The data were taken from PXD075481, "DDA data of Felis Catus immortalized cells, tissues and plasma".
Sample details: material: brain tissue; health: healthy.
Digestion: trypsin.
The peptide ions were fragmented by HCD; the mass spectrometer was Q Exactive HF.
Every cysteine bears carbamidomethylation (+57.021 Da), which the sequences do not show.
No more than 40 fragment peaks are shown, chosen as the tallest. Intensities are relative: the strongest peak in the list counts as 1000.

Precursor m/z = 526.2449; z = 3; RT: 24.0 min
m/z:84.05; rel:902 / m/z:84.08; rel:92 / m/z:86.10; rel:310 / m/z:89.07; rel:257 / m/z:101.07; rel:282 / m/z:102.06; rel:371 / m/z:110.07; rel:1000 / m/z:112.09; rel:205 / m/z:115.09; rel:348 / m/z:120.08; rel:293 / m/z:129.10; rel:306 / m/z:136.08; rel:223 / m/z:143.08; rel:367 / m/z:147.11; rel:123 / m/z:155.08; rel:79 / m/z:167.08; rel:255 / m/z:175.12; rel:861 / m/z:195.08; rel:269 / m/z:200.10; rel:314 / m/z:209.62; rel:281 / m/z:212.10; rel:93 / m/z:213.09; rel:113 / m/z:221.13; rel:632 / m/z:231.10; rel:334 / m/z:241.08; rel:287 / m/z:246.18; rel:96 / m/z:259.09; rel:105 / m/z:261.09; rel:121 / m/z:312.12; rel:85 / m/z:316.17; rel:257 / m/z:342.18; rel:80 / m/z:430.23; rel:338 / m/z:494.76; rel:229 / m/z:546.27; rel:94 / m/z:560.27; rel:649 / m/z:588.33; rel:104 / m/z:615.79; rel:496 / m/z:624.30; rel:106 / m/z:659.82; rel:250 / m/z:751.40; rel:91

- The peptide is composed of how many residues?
  Peptide length = 12 residues.

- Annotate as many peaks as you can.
  175.12 [y1], 316.17 [y4^2], 430.23 [y6^2], 494.76 [y7^2], 560.27 [y8^2], 624.30 [y9^2], 659.82 [y10^2], 259.09 [b2], 615.79 [y9-17^2], 241.08 [b2-18], 312.12 [b3-18], 102.06 [a1], 231.10 [a2], 200.10 [internal-AQ], 261.09 [internal-ME], 84.05 [immonium E-18], 101.07 [immonium Q], 110.07 [immonium H], 112.09 [immonium R-17], 136.08 [immonium Y]

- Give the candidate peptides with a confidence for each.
  EEAQMEVEHYRR
Assignment confidence: high, 99%

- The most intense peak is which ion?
  You are looking at immonium H at m/z 110.07, which corresponds to the immonium ion of histidine.

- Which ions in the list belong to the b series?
  b2.

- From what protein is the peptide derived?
  V-type proton ATPase subunit G (ATP6V1G2, A0ABI7ZCS3), residues 78 to 89.

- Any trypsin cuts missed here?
  n = 1; after R11.